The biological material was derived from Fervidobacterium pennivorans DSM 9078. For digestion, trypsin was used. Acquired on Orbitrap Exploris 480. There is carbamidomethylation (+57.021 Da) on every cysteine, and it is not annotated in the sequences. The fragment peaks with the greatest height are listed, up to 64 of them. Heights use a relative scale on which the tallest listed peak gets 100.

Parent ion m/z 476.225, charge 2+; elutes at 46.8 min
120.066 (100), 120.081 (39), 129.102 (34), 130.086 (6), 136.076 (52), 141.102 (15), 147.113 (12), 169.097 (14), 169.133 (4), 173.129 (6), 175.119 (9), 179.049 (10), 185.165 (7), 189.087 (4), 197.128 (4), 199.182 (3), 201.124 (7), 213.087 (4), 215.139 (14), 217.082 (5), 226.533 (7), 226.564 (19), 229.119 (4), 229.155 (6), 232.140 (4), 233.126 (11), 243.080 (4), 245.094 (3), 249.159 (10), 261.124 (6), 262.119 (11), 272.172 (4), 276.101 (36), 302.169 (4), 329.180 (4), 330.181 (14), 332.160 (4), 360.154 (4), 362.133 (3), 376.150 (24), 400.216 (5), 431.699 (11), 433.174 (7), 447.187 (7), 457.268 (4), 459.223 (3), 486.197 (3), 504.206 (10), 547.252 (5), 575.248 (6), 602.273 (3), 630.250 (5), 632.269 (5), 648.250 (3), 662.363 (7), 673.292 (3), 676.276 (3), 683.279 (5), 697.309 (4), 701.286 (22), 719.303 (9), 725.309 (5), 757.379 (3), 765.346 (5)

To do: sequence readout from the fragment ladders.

Precursor m/z = 476.225, charge = 2+, neutral mass = 950.435 Da.

For the b series, read from the N-terminus and start from a proton (1.007):
b2 169.097: +168.090 = a gap (could be A + P, in either order)
b3 332.160: +163.063 = Y
b4 447.187: +115.027 = D
b5 504.206: +57.019 = G
b6 575.248: +71.042 = A
b7 632.269: +57.021 = G
b8 719.303: +87.034 = S
Last b ion to whole peptide (MH+, less water): 214.13 = a gap (could be L/I + T, in either order)

Combined: [168.090]YDGAGS[214.13]. These steps give only the mass of each gap.

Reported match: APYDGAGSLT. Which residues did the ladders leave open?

168.090 = AP (calculated 168.090)
214.13 = LT (calculated 214.132)
The peptide's calculated mass is 950.435 Da.

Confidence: firm, 99%
Fragment ions: 120.066 y1, 136.076 imm Y, 141.102 a2, 169.097 b2, 173.129 internal SL-CO, 201.124 internal SL, 215.139 y2-H2O, 261.124 internal PY, 302.169 y3-H2O, 329.180 internal AGSL, 332.160 b3, 376.150 internal PYD, 433.174 internal PYDG, 447.187 b4, 486.197 b5-H2O, 504.206 b5, 547.252 a6, 575.248 b6, 602.273 y7-H2O, 632.269 b7, 701.286 b8-H2O, 719.303 b8, 765.346 y8-H2O